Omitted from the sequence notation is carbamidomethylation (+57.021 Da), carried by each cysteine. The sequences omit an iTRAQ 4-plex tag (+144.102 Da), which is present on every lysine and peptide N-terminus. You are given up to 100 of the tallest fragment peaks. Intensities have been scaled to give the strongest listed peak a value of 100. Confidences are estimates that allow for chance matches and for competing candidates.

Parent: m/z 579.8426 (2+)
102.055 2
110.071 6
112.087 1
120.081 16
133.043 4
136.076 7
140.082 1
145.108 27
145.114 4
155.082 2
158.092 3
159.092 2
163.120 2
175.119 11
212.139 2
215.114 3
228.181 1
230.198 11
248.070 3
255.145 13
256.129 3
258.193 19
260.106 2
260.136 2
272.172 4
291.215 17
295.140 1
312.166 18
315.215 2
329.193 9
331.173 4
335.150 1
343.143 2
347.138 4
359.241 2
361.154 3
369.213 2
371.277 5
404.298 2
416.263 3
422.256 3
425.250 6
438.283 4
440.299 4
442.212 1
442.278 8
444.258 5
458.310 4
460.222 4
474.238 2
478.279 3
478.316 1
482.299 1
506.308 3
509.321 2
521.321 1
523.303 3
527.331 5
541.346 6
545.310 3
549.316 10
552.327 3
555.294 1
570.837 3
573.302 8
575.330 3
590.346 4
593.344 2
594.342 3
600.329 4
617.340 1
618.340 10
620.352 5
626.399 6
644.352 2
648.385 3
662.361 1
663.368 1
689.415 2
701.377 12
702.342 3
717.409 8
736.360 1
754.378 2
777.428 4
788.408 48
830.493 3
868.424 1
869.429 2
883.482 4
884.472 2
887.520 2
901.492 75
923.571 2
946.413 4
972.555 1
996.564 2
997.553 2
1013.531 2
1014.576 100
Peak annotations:
175.119 y1
272.172 y2
329.193 y3
442.278 y4
541.346 y5
701.377 y6
788.408 y7
901.492 y8
258.193 b1
371.277 b2
458.310 b3
618.340 b4
717.409 b5
830.493 b6
887.520 b7
158.092 y1-17
255.145 y2-17
312.166 y3-17
425.250 y4-17
883.482 y8-18
884.472 y8-17
440.299 b3-18
600.329 b4-18
230.198 a1
590.346 a4
689.415 a5
570.837 parent-18(2+)
155.082 int GP
248.070 int SC
260.106 int CV
343.143 int LSC-18
347.138 int SCV
361.154 int LSC
460.222 int LSCV
112.087 imm(R-17)
133.043 imm(C(cam))
145.108 tag ion
Candidate: LLSCVLGPR
How sure: 0.99
Elemental formula: C48[13C]3H91N14[15N]O13S
Cleavages seen: 8 of 8
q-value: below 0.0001
From protein: Phosphatidylserine lipase ABHD16A (Abhd16a, Q9Z1Q2)
Position in protein: 4-12
Species: Mus musculus
Precursor neutral mass: 1157.671 Da
Residues the ladder does not order: none

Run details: The sample under study is from Mus musculus. The proteins were cleaved with trypsin. The instrument was Q Exactive.